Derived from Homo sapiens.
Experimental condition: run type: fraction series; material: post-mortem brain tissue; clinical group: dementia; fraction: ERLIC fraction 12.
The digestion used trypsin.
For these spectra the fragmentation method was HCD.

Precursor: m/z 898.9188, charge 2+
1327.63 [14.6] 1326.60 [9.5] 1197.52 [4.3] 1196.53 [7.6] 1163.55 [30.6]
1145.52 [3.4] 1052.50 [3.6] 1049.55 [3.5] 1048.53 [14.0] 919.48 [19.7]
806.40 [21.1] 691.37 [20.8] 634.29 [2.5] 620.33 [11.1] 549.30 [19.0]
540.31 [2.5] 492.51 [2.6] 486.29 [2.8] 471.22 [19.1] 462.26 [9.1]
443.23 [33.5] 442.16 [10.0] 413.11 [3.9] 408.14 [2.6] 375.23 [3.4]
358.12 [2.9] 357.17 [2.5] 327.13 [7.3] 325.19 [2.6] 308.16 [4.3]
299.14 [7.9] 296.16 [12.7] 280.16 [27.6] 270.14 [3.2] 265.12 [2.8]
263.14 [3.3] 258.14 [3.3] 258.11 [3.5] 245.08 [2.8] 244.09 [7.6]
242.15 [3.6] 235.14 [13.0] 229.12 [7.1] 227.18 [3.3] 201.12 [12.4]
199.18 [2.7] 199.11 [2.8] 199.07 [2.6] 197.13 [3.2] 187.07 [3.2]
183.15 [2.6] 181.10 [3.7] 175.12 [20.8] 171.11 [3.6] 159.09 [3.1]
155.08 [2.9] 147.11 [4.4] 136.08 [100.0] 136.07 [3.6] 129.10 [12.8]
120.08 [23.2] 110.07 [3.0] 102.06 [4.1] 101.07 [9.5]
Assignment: [Gln->pyro-Glu]-QPVYYDELDAASSSLR (99%)
Modifications: cyclisation to pyroglutamate on the N-terminus | Chemical formula: C79H117N19O29 | Calculated mass: 1795.8265 Da | Precursor error: -1.9 ppm | Share of listed intensity explained: 74% | Bonds covered: 12 of 15 | Protein match: Pleckstrin homology domain-containing family A member 6 (PLEKHA6, Q9Y2H5) | Position in protein: 430-445 | Species: Homo sapiens | Measured neutral mass: 1795.823 Da | Order not fixed by the main ion series: Q1-V3, S14-L15
Fragment ions:
101.07: imm(Q)
102.06: imm(E)
136.08: imm(Y)
175.12: y1
181.10: a2
187.07: internal-DA
197.13: internal-PV
201.12: internal-SL
229.12: internal-LD
235.14: internal-VY-CO
245.08: internal-DE
258.11: internal-DAA
263.14: internal-VY
280.16: a3
299.14: internal-YY-CO
308.16: b3
327.13: internal-YY
375.23: y3
408.14: internal-YDE
442.16: internal-YYD
443.23: a4
462.26: y4
471.22: b4
549.30: y5
620.33: y6
634.29: b5
691.37: y7
806.40: y8
919.48: y9
1048.53: y10
1163.55: y11
1326.60: y12